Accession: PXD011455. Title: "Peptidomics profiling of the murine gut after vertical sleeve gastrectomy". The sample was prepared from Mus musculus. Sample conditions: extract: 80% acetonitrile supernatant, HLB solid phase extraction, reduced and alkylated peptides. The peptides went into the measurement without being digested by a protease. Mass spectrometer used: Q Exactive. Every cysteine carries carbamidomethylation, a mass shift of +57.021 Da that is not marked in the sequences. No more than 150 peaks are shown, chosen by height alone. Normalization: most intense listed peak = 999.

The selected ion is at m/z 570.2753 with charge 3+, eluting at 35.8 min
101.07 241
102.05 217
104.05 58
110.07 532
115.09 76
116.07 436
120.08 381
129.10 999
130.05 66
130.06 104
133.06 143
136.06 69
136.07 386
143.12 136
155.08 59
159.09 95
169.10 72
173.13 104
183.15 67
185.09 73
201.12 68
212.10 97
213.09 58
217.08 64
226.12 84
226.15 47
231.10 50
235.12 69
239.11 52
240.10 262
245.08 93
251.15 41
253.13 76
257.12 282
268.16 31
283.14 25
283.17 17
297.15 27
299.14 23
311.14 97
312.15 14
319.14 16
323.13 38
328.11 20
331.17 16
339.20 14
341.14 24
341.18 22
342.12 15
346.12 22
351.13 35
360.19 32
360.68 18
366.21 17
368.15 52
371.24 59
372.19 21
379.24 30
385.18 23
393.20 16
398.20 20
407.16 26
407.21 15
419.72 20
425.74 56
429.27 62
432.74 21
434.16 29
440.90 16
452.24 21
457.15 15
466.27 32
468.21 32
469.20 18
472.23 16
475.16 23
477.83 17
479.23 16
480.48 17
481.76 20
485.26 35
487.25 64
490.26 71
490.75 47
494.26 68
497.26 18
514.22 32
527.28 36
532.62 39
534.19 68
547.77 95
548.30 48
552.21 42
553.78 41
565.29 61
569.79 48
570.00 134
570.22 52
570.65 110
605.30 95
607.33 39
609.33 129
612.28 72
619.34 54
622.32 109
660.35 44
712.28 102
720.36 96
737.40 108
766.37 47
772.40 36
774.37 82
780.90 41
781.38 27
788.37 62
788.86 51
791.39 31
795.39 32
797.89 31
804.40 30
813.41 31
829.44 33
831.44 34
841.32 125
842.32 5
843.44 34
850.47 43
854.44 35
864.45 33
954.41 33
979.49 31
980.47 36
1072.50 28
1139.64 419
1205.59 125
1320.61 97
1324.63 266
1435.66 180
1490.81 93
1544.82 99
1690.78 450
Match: QQQTEDELQDKIHP
Assignment confidence: almost certain, 99%
Other candidates: nothing close
Calculated monoisotopic mass: 1707.8064 Da
Precursor error: -1.4 ppm
Bonds covered: 11 of 13
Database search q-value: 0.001
Source protein: Beta-casein (CSN2, P02666)
Protein positions: 53-66
Protein's organism: Bos taurus
Observed mass: 1707.804 Da
Explained peaks:
116.07	y1
253.13	y2
366.21	y3
609.33	y5
737.40	y6
850.47	y7
425.74	y7++
490.26	y8++
547.77	y9++
612.28	y10++
1324.63	y11
257.12	b2
385.18	b3
235.12	y2-H2O
720.36	y6-NH3
360.19	y6-H2O++
360.68	y6-NH3++
1205.59	y10-H2O
1435.66	y12-NH3
239.11	b2-H2O
240.10	b2-NH3
368.15	b3-NH3
468.21	b4-H2O
469.20	b4-NH3
712.28	b6-H2O
841.32	b7-H2O
954.41	b8-H2O
788.37	b13-H2O++
788.86	b13-NH3++
101.07	a1
328.11	int TED-H2O
346.12	int TED
372.19	int QDK
379.24	int KIH
475.16	int TEDE
102.05	imm. E
110.07	imm. H
842.32	b7-H2O M+1